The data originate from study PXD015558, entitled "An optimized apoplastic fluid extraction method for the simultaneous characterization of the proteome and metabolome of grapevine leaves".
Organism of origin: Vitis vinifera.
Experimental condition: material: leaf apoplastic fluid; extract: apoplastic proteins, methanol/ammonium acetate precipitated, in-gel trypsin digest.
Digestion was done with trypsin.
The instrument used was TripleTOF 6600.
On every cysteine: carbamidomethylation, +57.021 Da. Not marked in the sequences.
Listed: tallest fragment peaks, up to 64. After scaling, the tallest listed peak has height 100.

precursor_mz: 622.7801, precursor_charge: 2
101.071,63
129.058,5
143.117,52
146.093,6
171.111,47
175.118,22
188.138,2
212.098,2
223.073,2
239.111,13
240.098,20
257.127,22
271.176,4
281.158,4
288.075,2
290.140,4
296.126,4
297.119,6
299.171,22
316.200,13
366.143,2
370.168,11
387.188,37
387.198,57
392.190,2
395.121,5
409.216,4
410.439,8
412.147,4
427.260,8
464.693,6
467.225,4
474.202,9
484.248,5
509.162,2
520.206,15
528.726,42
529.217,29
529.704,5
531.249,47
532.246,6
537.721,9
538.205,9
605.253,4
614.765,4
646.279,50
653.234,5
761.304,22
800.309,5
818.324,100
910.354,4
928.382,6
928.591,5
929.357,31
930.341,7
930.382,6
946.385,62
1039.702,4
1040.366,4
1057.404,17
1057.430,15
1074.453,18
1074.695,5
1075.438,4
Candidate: GLQQGDDGSPDR
Chance of being right: 0.99
Modified residues: none
Explained intensity: 75%
Backbone bonds with an ion: 9 of 11
Assignments: 101.07 [immonium Q] | 143.12 [a2] | 171.11 [b2] | 175.12 [y1] | 257.13 [QQ internal] | 271.18 [a3] | 281.16 [b3-H2O] | 290.14 [y2] | 299.17 [b3] | 370.17 [y3-NH3] | 387.20 [y3] | 409.22 [b4-H2O] | 464.69 [y9-H2O++] | 467.23 [b5-NH3] | 484.25 [b5] | 528.73 [y10-H2O++] | 529.22 [y10-NH3++] | 531.25 [y5] | 532.25 [y5 13C] | 537.72 [y10++] | 646.28 [y6] | 761.30 [y7] | 800.31 [y8-H2O] | 818.32 [y8] | 928.38 [y9-H2O] | 929.36 [y9-NH3] | 946.39 [y9] | 1057.43 [y10-NH3] | 1074.45 [y10]